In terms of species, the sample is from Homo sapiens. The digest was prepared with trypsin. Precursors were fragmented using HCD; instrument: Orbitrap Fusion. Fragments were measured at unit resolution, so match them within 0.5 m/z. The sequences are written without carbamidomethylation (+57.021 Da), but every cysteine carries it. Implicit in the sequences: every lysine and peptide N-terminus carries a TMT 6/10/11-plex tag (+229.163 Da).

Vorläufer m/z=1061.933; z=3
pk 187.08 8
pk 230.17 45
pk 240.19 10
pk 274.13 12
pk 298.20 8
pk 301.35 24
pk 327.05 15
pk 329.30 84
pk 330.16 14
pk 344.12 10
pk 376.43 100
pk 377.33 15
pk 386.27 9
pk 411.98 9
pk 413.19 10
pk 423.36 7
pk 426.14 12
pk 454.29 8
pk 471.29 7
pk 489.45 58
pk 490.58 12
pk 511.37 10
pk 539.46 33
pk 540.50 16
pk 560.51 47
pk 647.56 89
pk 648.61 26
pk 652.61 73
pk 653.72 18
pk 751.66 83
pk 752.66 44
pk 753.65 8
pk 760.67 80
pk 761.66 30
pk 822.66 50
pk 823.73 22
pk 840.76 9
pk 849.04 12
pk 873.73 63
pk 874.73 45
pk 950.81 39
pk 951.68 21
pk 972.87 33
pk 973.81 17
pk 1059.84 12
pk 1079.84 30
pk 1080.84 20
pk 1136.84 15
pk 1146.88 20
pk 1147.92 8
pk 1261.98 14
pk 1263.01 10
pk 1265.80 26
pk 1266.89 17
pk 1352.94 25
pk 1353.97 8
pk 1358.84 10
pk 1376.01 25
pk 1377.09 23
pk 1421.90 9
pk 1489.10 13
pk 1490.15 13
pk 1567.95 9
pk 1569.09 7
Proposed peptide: VPILVAQEGESSQQLNDSSVIISALK (confidence 99%)
Formula: C134[13C]8H241N33[15N]2O46
From protein: Prostaglandin E synthase 2 (PTGES2, Q9H7Z7)
Residues: 148-173
Measured neutral mass: 3182.777 Da
Order not fixed by the main ion series: P2-I3, S12-Q13
Matched peaks:
376.43 y1
489.45 y2
560.51 y3
647.56 y4
760.67 y5
873.73 y6
972.87 y7
1059.84 y8
1146.88 y9
1261.98 y10
1376.01 y11
1489.10 y12
329.30 b1
539.46 b3
652.61 b4
327.05 b4++
751.66 b5
822.66 b6
411.98 b6++
950.81 b7
1079.84 b8
1136.84 b9
1265.80 b10
1352.94 b11
1567.95 b13
1358.84 y11-NH3
1421.90 b12-H2O
301.35 a1
377.33 y1 13C
490.58 y2 13C
540.50 b3 13C
648.61 y4 13C
653.72 b4 13C
752.66 b5 13C
761.66 y5 13C
823.73 b6 13C
874.73 y6 13C
951.68 b7 13C
973.81 y7 13C
1080.84 b8 13C
1147.92 y9 13C
1263.01 y10 13C
1353.97 b11 13C
1377.09 y11 13C
1490.15 y12 13C
1569.09 b13 13C